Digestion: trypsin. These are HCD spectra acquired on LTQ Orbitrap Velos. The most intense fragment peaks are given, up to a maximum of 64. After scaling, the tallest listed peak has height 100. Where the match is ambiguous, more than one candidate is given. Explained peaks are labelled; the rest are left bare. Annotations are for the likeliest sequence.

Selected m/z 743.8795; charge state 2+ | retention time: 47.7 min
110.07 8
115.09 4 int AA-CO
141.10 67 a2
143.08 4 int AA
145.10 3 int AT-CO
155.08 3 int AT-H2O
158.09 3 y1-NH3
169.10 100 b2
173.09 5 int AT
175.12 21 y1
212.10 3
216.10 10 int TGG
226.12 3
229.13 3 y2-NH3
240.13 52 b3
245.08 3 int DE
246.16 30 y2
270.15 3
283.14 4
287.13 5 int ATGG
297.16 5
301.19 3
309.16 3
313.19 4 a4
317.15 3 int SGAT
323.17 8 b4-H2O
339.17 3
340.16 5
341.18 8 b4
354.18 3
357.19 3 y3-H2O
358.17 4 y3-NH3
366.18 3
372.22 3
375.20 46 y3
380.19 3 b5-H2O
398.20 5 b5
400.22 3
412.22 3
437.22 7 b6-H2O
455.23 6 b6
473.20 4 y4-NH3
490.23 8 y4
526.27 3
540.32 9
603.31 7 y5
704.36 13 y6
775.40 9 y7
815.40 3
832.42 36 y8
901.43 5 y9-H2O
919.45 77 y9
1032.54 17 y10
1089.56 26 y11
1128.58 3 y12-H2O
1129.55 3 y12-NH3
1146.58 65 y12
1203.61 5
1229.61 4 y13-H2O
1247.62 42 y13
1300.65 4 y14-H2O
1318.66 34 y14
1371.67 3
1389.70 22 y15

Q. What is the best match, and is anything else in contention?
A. PAATGGLSGATLDEAR (confident, 99%)

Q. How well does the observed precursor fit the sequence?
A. Against the calculated m/z of 743.8784, the error is +1.4 ppm.

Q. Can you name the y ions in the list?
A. y1, y2, y3, y4, y5, y6, y7, y8, y9, y10, y11, y12, y13, y14 and y15.